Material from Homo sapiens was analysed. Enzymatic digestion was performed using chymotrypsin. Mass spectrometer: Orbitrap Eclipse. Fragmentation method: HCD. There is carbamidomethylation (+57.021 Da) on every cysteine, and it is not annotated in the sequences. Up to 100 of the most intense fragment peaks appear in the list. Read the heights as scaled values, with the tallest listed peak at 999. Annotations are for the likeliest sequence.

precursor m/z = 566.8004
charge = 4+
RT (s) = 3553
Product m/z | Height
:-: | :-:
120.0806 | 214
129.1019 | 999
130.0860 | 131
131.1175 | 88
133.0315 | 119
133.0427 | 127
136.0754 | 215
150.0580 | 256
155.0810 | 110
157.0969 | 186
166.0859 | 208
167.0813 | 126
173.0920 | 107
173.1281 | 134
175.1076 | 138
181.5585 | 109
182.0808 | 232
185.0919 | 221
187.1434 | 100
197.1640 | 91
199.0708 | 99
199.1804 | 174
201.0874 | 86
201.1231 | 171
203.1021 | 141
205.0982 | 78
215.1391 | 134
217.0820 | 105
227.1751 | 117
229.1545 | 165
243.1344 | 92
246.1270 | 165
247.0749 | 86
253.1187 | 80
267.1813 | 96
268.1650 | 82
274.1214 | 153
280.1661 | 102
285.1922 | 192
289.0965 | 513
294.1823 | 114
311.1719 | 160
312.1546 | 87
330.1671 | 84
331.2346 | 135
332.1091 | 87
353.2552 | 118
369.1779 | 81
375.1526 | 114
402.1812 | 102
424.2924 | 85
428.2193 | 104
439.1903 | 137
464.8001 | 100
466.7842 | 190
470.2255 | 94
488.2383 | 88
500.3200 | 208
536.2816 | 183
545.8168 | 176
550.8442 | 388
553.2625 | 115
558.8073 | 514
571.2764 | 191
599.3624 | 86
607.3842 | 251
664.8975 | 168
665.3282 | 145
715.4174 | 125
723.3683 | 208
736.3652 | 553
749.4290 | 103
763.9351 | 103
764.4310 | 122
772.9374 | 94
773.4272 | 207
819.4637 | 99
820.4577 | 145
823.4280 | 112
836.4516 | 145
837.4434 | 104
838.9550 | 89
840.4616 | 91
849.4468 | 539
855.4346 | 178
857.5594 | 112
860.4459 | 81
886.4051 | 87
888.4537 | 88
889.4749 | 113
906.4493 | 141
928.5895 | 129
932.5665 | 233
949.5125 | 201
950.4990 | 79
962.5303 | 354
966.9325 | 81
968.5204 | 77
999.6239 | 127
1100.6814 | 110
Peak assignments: 331.2346 y3 +KAL, 857.5594 y8, 928.5895 y9 +A, 464.8001 y9(2+), 999.6239 y10 +A, 500.3200 y10(2+), 1100.6814 y11 +T, 550.8442 y11(2+), 607.3842 y12(2+) +L, 664.8975 y13(2+) +D, 715.4174 y14(2+) +T, 772.9374 y15(2+) +D, 203.1021 b2 +TT, 375.1526 b4 +GD, 488.2383 b5 +L, 763.9351 y15-H2O(2+), 764.4310 y15-NH3(2+), 185.0919 b2-H2O, 470.2255 b5-H2O, 571.2764 b6-H2O, 175.1076 a2
Likeliest peptide: TTGDLTMDTDLTAANGKKVKAL (prob. 0.99)
Molecular formula: C95H166N26O35S
Backbone bonds with an ion: 12 of 21
Protein's organism: Homo sapiens
Precursor neutral mass: 2263.172 Da
Specificity: one end was not made by the enzyme
Residues whose order the peaks leave open: G3-D4, T6-M7, N15-V19, K20-L22